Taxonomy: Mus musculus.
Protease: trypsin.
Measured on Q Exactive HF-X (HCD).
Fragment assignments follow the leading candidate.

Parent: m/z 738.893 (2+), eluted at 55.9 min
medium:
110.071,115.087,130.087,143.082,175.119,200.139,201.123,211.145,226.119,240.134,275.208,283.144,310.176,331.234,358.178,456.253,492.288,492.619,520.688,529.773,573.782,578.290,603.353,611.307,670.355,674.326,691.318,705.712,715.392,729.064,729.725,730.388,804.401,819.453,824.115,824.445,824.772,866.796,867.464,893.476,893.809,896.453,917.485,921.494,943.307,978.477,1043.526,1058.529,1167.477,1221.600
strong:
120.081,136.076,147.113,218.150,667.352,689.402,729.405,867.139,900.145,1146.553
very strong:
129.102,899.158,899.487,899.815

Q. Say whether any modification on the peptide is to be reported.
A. None to report.

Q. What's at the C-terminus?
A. That is lysine (K).

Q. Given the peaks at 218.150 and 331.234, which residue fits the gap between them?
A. The difference is 113.084, which corresponds to leucine or isoleucine (L/I), residue mass 113.084.

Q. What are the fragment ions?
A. 147.113: y1 +K | 218.150: y2 +A | 331.234: y3 +I | 691.318: b5 | 804.401: b6 +L | 917.485: b7 +I | 1146.553: b9 +ND | 573.782: b9²⁺ | 129.102: y1-H2O | 130.087: y1-NH3 | 200.139: y2-H2O | 201.123: y2-NH3 | 730.388: p-NH3²⁺ | 136.076: imm. Y

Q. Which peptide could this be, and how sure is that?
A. NRYQELINDIAK
Estimated confidence: 0.99

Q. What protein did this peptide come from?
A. Ras GTPase-activating-like protein IQGAP1 (Iqgap1, Q9JKF1), residues 1476 to 1487.

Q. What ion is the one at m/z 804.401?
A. The ion at m/z 804.401 is b6, corresponding to the first 6 residues (NRYQEL), charge 1+.

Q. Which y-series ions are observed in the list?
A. y1, y2 and y3.